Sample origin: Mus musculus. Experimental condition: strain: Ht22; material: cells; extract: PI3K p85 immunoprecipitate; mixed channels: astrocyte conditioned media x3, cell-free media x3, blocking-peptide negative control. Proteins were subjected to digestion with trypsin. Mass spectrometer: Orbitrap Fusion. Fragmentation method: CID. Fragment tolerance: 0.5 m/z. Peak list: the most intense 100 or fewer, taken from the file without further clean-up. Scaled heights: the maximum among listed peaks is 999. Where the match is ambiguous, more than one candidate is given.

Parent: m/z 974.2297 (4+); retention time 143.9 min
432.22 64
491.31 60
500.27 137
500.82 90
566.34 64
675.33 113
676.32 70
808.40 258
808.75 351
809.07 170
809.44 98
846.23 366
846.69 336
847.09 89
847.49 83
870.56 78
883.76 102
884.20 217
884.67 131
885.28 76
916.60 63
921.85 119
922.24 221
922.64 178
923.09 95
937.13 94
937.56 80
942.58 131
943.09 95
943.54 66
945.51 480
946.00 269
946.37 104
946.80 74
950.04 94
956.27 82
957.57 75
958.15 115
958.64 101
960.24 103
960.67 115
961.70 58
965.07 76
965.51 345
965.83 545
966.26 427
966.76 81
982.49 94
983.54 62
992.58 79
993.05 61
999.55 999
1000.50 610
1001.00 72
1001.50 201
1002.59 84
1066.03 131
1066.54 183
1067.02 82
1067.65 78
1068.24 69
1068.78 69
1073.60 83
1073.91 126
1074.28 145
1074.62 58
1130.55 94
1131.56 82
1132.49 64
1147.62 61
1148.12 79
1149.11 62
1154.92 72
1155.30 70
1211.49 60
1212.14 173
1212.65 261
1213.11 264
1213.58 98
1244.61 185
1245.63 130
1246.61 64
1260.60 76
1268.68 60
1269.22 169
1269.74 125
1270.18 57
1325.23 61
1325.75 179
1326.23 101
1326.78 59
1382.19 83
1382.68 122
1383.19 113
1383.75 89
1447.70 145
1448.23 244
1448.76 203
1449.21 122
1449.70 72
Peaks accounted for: y3 = 432.22, b2 = 491.31, y8++ = 500.27, y5 = 675.33, b11++ = 957.57, b12++ = 993.05, y8 = 999.55, y8 M+1 = 1000.50, b13++ = 1066.54, y9 = 1130.55, y9 M+1 = 1131.56, b14++ = 1148.12, b15++ = 1212.65, y10 = 1244.61, y10 M+1 = 1245.63, b16++ = 1269.22, b17++ = 1325.75, b18++ = 1382.68, b19++ or y21-H2O++ = 1448.23
Peptide candidates:
- [+304.2054]-ADNNFN[+0.9840]K[+304.2054]EQQN[+0.9840]AFYEILNMPNLNEEQR	unlikely
- [+304.2054]-ADNN[+0.9840]FNK[+304.2054]EQQN[+0.9840]AFYEILNMPNLNEEQR	unlikely
- [+304.2054]-ADNN[+0.9840]FN[+0.9840]K[+304.2054]EQQNAFYEILNMPNLNEEQR	unlikely
- [+304.2054]-ADN[+0.9840]NFNK[+304.2054]EQQN[+0.9840]AFYEILNMPNLNEEQR	unlikely